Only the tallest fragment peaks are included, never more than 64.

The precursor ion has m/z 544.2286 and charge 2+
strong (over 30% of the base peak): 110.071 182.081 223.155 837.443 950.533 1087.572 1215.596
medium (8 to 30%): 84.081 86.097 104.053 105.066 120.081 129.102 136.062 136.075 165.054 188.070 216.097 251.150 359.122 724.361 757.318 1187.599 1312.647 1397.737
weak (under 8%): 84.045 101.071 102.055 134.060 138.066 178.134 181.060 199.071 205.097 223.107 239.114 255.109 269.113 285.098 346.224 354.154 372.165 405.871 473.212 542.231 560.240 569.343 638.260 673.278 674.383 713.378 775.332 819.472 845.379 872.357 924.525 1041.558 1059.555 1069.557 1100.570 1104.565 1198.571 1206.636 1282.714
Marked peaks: y_1 (182.081), y_5 (638.260), y_7 (872.357), b_2 (216.097), b_7 (775.332), b_2-NH3 (199.071), b_7-H2O (757.318), internal-SFH-H2O (354.154), internal-SFH (372.165), internal-SFHT (473.212), immonium Q-NH3 (84.045), immonium Q (101.071), immonium M (104.053), immonium H (110.071), immonium F (120.081), immonium Y (136.075)
Call: SQSFHTSMY, probability 99%
Formula: C47H66N12O16S; Bonds covered: 4 of 8; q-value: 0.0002; Precursor neutral mass: 1086.443 Da

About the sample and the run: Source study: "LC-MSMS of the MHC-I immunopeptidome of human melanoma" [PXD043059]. This one is from Homo sapiens. Recorded for this sample: extract: MHC class I immunoprecipitated peptides. Enzyme field: none; sample not digested. Spectrometer: orbitrap.